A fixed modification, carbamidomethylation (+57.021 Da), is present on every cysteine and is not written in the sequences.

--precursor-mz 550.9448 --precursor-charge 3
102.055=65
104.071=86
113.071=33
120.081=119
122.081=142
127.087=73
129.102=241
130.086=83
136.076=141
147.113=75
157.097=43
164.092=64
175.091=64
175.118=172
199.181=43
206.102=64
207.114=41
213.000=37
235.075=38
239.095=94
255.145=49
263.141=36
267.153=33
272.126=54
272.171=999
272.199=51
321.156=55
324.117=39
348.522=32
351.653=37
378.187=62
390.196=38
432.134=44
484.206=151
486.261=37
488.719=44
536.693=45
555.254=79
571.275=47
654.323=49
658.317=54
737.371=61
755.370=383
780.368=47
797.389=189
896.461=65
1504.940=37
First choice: KNPGAGGTNVPSSPDPR - fairly high, 90%
Error: +0.3 ppm
Explained intensity: 54%
Protein: Uncharacterized protein (Mp_3g17240, A0AAF6B1R3)
Position in protein: 246-262
Taxon: Marchantia polymorpha
Residues whose order the peaks leave open: K1-G6, G7-N9, S13-D15
Fragment matches: y2 272.171, y7 755.370, b9 797.389, y1 175.118, PSSPD internal 484.206, y11-NH3 2+ 555.254, b10 896.461, y7 2+ 378.187, y7-H2O 737.371, y6 658.317, y2-NH3 255.145, y5 571.275, b9-NH3 780.368, b9-H2O 2+ 390.196, b6 2+ 263.141, b2-H2O 2+ 113.071

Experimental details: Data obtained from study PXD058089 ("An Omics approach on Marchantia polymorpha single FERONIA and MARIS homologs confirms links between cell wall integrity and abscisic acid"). Sample from Marchantia polymorpha. Conditions of this sample: run type: fraction series; material: thallus with rhizoids; pooled conditions: Tak-1, Tak-2, Mpfer-1, Mpmri-1; extract: strong cation exchange fractionation; fraction: SCX fraction 6. The peptides come from proteins digested with trypsin. Fragmentation by HCD; spectra measured on Q Exactive Plus.